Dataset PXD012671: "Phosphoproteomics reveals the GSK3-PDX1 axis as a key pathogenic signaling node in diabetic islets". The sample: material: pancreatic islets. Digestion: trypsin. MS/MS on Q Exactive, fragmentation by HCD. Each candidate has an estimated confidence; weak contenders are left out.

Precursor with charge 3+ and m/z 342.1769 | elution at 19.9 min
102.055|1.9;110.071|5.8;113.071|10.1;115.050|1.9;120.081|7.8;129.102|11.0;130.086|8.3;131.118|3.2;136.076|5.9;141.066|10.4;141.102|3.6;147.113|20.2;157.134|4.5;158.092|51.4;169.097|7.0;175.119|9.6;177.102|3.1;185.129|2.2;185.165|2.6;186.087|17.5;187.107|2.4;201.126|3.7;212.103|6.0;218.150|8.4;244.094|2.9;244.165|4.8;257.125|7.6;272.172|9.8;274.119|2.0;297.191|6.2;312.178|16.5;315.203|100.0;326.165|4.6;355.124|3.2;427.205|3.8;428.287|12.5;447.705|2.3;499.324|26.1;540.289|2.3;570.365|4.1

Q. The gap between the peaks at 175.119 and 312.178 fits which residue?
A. The difference is 137.059, which corresponds to histidine (H), residue mass 137.059.

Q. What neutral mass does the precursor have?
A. The neutral mass is 1023.509 Da, from (m/z − 1.00728) × 3.

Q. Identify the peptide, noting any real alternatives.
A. LQDQLDHR (85%); or EGGLQIHDR (10%)
More than one sequence is compatible with the scan.

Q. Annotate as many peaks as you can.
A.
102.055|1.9 ?;110.071|5.8 H immonium;113.071|10.1 ?;115.050|1.9 ?;120.081|7.8 ?;129.102|11.0 ?;130.086|8.3 ?;131.118|3.2 ?;136.076|5.9 ?;141.066|10.4 ?;141.102|3.6 ?;147.113|20.2 ?;157.134|4.5 ?;158.092|51.4 y1-NH3;169.097|7.0 ?;175.119|9.6 y1;177.102|3.1 ?;185.129|2.2 ?;185.165|2.6 ?;186.087|17.5 ?;187.107|2.4 ?;201.126|3.7 ?;212.103|6.0 ?;218.150|8.4 ?;244.094|2.9 ?;244.165|4.8 ?;257.125|7.6 ?;272.172|9.8 ?;274.119|2.0 ?;297.191|6.2 ?;312.178|16.5 y2;315.203|100.0 ?;326.165|4.6 y5-NH3^2;355.124|3.2 ?;427.205|3.8 y3;428.287|12.5 ?;447.705|2.3 y7-NH3^2;499.324|26.1 ?;540.289|2.3 y4;570.365|4.1 ?

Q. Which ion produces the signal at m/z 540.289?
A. The peak at m/z 540.289 is y4: the last 4 residues (LDHR), charge 1+.

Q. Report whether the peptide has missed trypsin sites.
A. No site was missed.